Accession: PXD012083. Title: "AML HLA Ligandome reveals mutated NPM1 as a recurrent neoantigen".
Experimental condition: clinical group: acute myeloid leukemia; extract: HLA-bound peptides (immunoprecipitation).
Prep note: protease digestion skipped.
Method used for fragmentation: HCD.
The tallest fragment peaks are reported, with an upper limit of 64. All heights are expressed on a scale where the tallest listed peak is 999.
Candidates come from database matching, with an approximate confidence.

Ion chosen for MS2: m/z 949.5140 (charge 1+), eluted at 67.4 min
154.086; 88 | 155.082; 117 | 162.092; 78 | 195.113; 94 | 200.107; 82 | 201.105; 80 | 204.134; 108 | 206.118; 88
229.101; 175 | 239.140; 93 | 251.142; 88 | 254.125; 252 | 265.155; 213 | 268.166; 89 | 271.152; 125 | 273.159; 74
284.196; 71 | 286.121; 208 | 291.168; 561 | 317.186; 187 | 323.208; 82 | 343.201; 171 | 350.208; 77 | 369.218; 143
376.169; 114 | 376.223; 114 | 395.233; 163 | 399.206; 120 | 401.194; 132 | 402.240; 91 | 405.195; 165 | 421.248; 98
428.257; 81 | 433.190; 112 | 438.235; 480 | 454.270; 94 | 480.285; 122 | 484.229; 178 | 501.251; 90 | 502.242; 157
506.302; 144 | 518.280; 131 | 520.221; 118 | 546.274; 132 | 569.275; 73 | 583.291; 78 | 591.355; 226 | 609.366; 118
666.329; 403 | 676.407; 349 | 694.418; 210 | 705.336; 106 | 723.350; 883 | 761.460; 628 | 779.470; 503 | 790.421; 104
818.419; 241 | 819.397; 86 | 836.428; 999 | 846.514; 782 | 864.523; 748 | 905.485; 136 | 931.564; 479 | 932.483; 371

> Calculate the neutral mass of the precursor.
948.507 Da, calculated as (m/z − 1.00728) × 1.

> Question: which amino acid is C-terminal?
Lysine, i.e. K.

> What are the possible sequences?
ILGPMFSGK
Confidence: 99%

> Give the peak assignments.
- 204.134: y(2)
- 291.168: y(3)
- 438.235: y(4)
- 569.275: y(5)
- 666.329: y(6)
- 723.350: y(7)
- 836.428: y(8)
- 284.196: b(3)
- 705.336: y(7)-H2O
- 818.419: y(8)-H2O
- 932.483: precursor-NH3
- 268.166: LGP internal
- 286.121: GPM internal
- 376.169: PMF internal
- 399.206: LGPM internal
- 433.190: GPMF internal
- 520.221: PMFSG internal

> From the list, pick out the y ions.
y2, y3, y4, y5, y6, y7 and y8.

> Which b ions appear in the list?
b3.

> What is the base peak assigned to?
Identity of m/z 836.428: y(8) - the last 8 residues (LGPMFSGK), charge 1+.